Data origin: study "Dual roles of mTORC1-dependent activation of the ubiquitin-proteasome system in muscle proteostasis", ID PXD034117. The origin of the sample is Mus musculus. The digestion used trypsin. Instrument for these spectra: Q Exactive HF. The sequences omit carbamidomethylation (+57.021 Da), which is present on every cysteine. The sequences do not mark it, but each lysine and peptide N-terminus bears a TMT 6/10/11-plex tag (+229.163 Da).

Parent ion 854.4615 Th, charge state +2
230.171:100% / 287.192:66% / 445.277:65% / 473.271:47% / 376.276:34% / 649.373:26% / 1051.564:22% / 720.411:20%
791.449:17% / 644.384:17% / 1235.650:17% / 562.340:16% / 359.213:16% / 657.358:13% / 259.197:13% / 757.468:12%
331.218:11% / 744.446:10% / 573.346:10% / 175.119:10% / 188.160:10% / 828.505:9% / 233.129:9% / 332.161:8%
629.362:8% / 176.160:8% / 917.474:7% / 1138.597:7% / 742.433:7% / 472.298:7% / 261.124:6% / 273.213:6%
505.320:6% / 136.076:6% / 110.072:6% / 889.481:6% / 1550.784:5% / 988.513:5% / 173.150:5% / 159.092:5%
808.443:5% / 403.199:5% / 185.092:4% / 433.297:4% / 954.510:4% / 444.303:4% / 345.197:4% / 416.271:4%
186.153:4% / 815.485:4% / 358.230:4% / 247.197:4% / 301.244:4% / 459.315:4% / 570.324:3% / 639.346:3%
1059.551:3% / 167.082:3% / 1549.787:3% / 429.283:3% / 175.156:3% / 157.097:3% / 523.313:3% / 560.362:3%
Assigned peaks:
ion	m/z
y1	376.276
y2	505.320
y3	562.340
y4	649.373
y5	720.411
y6	791.449
y7	954.510
y8	1051.564
y9	1138.597
y10	1235.650
b1	287.192
b2	473.271
b3	570.324
b4	657.358
b6	917.474
b7	988.513
b8	1059.551
b4-18	639.346
a1	259.197
a2	445.277
a4	629.362
a6	889.481
int PS-28	157.097
int PS-18	167.082
int PS	185.092
int PY-28	233.129
int PY	261.124
int PYA	332.161
int PYAA	403.199
Imm-Y	136.076
Imm-W	159.092
whole tag	230.171
First choice: GWPSPYAASGEK (99%)
Modified residues: only the fixed ones | Molecular formula: C73[13C]8H120N16[15N]2O22 | Precursor mass error: +3.0 ppm | Intensity explained: 73% | Bond coverage: 11 of 11 | Protein: A-kinase anchor protein 1, mitochondrial (Akap1, O08715) | Position in protein: 173-184 | Protein's organism: Mus musculus | Measured neutral mass: 1706.908 Da